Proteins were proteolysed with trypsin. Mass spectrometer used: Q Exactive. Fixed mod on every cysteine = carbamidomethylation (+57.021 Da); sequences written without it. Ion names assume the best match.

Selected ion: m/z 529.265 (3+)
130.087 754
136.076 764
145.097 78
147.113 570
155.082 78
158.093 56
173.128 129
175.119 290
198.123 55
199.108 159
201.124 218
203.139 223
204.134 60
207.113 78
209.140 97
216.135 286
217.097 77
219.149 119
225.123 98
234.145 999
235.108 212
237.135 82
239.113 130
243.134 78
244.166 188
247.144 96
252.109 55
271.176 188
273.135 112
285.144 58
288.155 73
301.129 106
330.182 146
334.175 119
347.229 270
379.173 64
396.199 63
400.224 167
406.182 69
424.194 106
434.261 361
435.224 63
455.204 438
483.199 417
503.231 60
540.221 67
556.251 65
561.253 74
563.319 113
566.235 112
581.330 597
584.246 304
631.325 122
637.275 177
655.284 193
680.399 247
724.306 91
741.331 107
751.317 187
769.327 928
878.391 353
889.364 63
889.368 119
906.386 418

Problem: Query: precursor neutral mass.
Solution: With 1.00728 as the proton mass, (m/z − 1.00728) × 3 = 1584.773 Da.

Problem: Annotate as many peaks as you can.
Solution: 147.113 is y1, 234.145 is y2, 347.229 is y3, 434.261 is y4, 581.330 is y5, 680.399 is y6, 483.199 is b4, 584.246 is b5, 655.284 is b6, 769.327 is b7, 906.386 is b8, 503.231 is b9(2+), 130.087 is y1-17, 216.135 is y2-18, 563.319 is y5-18, 400.224 is y7-18(2+), 566.235 is b5-18, 637.275 is b6-18, 751.317 is b7-18, 889.364 is b8-17, 155.082 is a2, 455.204 is a4, 556.251 is a5, 741.331 is a7, 878.391 is a8, 173.128 is internal-SL-28, 201.124 is internal-SL, 207.113 is internal-AY-28, 209.140 is internal-HV-28, 219.149 is internal-VF-28, 235.108 is internal-AY, 237.135 is internal-HV, 239.113 is internal-HT, 247.144 is internal-VF, 252.109 is internal-NH, 273.135 is internal-YH-28, 288.155 is internal-SLS, 301.129 is internal-YH, 334.175 is internal-VFS, 424.194 is internal-HTAN, 435.224 is internal-FSLS, 136.076 is Imm-Y

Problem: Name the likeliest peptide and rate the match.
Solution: (-17.03)-QAYHTANHVFSLSK
Probability: 99%

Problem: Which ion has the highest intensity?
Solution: m/z 234.145 = y2; the last 2 residues (SK), charge 1+.

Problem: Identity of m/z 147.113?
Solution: That's y1 at m/z 147.113, in other words the last residue (K), charge 1+.